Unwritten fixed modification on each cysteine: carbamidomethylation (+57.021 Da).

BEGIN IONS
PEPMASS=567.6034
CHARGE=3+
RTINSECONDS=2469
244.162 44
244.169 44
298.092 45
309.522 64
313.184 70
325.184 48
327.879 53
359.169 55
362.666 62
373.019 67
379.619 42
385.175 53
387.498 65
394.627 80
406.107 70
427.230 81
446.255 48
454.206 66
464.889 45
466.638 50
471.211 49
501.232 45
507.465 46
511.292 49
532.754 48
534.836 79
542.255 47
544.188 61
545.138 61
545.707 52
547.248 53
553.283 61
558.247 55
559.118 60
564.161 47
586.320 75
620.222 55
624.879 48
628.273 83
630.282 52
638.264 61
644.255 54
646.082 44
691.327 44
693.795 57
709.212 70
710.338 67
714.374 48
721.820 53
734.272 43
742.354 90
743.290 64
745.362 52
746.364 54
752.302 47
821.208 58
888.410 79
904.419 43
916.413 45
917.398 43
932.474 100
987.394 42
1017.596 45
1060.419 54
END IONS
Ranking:
- PNIFCHFAQGIGDPK [98%]
Modified residues: only the fixed ones; Molecular formula: C77H113N21O21S; Calculated mass: 1699.8141 Da; Error: -15.1 ppm; Bond coverage: 7 of 14; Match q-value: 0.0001; Neutral mass: 1699.788 Da; Order taken from the database: P1-N2, F4-H6, G10-D13, P14-K15
Peaks accounted for: 932.474: y9, 888.410: a7, 586.320: y6, 558.247: b9^2+, 385.175: b6^2+, 745.362: y13^2+, 511.292: y5-H2O, 325.184: b3, 714.374: y7, 752.302: b6-NH3, 916.413: b7, 244.169: y2

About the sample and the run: Experimental condition: organism: Macaca fascicularis; material: sperm. Digestion was done with trypsin. Data acquired on timsTOF Pro.